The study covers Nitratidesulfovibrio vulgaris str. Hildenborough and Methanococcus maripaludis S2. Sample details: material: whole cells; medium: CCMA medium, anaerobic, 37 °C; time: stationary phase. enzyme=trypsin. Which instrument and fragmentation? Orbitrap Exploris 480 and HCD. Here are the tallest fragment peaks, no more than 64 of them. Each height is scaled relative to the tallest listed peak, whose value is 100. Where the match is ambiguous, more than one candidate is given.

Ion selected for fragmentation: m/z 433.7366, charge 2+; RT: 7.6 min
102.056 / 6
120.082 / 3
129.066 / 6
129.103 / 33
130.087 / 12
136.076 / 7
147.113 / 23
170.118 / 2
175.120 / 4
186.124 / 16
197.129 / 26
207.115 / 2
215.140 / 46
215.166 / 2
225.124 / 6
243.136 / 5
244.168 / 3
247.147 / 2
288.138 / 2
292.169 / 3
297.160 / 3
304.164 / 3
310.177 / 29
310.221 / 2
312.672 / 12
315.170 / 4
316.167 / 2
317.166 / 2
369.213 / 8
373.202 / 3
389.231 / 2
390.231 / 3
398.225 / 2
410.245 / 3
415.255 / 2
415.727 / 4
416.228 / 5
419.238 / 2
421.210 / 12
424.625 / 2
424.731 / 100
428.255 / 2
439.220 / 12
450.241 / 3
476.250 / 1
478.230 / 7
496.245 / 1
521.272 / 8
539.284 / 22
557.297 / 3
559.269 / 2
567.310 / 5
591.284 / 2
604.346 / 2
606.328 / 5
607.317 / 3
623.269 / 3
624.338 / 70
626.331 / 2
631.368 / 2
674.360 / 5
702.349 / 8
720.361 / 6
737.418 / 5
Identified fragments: [(147.113, "y1"), (310.177, "y2"), (439.220, "y3"), (567.310, "y4"), (624.338, "y5"), (312.672, "y5 2+"), (737.418, "y6"), (369.213, "y6 2+"), (243.136, "b2"), (428.255, "b4"), (557.297, "b5"), (720.361, "b6"), (129.103, "y1-H2O"), (130.087, "y1-NH3"), (292.169, "y2-H2O"), (421.210, "y3-H2O"), (606.328, "y5-H2O"), (607.317, "y5-NH3"), (225.124, "b2-H2O"), (410.245, "b4-H2O"), (539.284, "b5-H2O"), (702.349, "b6-H2O"), (102.056, "a1"), (215.140, "a2"), (424.731, "prec-H2O 2+"), (186.124, "internal GK"), (297.160, "internal GKE-H2O"), (315.170, "internal GKE"), (478.230, "internal GKEY"), (136.076, "Imm-Y")]
Assignment: EIGKEYK
Confidence: 99%
Mods: none
Chemical formula: C39H63N9O13
Mass error: +4.7 ppm
Matched intensity: 81%
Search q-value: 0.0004
Order taken from the database: none